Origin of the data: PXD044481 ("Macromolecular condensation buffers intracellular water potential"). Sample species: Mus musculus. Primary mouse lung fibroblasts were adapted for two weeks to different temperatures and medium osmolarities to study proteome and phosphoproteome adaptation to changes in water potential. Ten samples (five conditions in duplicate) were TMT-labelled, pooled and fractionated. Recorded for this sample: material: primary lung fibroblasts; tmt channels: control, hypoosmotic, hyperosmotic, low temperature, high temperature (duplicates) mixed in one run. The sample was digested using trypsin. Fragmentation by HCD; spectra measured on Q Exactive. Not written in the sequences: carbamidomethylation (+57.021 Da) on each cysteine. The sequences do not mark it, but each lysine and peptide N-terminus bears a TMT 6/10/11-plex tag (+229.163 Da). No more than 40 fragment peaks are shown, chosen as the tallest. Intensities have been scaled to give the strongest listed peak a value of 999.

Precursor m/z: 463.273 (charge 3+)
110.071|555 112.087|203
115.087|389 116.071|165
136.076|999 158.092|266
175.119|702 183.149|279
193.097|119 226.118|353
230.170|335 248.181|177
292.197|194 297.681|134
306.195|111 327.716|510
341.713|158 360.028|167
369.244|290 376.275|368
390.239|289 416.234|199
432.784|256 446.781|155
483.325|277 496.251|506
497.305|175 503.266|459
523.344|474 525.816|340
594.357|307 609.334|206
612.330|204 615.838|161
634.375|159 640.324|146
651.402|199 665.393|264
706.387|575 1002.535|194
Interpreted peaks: 175.119 [y1], 496.251 [y4], 609.334 [y5], 706.387 [y6], 1002.535 [y9], 483.325 [b2], 306.195 [b3^2], 341.713 [b4^2], 390.239 [b5^2], 446.781 [b6^2], 497.305 [b7^2], 525.816 [b8^2], 158.092 [y1-NH3], 594.357 [b3-NH3], 297.681 [b3-NH3^2], 665.393 [b4-NH3], 226.118 [internal PQ], 112.087 [imm R-NH3], 136.076 [imm Y], 230.170 [tag ion]
Peptide call: RPQAPITGYR
Certainty: 0.99
Modifications: only the fixed ones
Chemical formula: C59[13C]4H103N18[15N]O16
Theoretical neutral mass: 1386.7935 Da
Matched intensity: 54%
Backbone bonds with an ion: 9 of 9
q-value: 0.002
Protein: Fibronectin (Fn1, P11276)
Protein positions: 832-841
Species: Mus musculus
Precursor neutral mass: 1386.797 Da